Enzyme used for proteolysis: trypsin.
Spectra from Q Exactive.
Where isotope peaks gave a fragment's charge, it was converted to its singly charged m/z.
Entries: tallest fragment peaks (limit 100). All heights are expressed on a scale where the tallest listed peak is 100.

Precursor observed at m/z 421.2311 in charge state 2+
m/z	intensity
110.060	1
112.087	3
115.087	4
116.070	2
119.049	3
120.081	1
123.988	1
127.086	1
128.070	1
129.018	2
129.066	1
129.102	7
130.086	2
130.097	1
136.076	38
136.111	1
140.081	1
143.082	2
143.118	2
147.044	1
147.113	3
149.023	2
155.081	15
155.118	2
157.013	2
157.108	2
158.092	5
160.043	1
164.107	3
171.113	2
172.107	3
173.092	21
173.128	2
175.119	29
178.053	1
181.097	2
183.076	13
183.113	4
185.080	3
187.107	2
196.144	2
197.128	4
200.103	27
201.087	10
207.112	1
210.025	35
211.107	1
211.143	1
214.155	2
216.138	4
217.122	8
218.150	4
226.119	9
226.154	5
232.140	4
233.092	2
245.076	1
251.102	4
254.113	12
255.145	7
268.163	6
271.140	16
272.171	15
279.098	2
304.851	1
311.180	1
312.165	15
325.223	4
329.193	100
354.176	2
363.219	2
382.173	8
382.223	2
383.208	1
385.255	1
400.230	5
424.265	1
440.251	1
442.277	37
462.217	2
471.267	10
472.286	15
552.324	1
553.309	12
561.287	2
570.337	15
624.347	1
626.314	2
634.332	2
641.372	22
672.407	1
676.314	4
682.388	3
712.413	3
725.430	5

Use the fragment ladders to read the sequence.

A neutral mass of 840.448 Da follows from the precursor at m/z 421.2311 with charge 2+.

Stepping through the y ions from the C-terminus, beginning from water plus a proton (19.018):
y1 175.119: +156.101 = R
y2 232.140: +57.021 = G
y3 329.193: +97.053 = P
y4 442.277: +113.084 = L/I
y5 570.337: +128.060 = Q
y6 641.372: +71.035 = A
y7 712.413: +71.041 = A
The whole peptide (MH+) lies 129.04 above the last y ion, matching E

The peptide comes out as EAAQIPGR, calculated mass 840.445 Da. These steps cannot tell L from I.

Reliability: 0.99
Fragment ions: 112.087 = immonium R-NH3 | 115.087 = AA-CO internal | 127.086 = PG-CO internal | 143.082 = AA internal | 155.081 = PG internal | 157.108 = y1-H2O | 158.092 = y1-NH3 | 172.107 = AQ-CO internal | 173.092 = a2 | 175.119 = y1 | 183.076 = b2-H2O | 200.103 = AQ internal | 201.087 = b2 | 211.143 = IP internal | 232.140 = y2 | 254.113 = b3-H2O | 268.163 = IPG internal | 271.140 = AAQ internal | 311.180 = y3-H2O | 312.165 = y3-NH3 | 329.193 = y3 | 382.173 = b4-H2O | 424.265 = y4-H2O | 442.277 = y4 | 553.309 = y5-NH3 | 570.337 = y5 | 624.347 = y6-NH3 | 641.372 = y6 | 712.413 = y7